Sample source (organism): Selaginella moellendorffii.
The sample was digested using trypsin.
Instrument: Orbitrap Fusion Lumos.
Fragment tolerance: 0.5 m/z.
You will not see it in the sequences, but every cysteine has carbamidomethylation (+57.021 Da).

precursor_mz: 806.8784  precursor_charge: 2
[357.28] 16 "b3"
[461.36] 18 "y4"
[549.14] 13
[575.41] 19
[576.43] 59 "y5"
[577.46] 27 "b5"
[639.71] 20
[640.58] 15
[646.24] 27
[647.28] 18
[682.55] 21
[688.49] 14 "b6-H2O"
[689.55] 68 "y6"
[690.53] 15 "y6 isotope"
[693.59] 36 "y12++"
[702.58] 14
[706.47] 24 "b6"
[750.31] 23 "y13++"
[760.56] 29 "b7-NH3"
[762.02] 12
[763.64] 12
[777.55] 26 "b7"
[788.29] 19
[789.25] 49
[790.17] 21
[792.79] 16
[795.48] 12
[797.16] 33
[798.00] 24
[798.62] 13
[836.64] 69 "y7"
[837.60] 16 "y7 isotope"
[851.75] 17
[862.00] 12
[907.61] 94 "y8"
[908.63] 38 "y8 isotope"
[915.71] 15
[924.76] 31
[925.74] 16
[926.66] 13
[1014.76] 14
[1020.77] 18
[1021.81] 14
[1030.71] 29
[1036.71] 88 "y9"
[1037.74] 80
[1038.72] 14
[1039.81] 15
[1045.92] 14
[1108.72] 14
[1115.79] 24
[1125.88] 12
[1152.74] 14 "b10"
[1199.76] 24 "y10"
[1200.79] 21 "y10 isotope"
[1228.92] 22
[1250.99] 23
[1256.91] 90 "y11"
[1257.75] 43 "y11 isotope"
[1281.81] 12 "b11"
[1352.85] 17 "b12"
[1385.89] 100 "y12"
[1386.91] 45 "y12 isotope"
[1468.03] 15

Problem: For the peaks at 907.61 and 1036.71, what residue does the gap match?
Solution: The observed gap, 129.10, agrees with the residue mass of glutamate (E), 129.04.

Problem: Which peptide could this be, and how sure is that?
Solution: NIEGYEAFIDEANK, probability 0.99

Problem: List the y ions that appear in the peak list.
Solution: y4, y5, y6, y7, y8, y9, y10, y11, y12 and y13.

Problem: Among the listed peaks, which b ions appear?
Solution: b3, b5, b6, b7, b10, b11 and b12.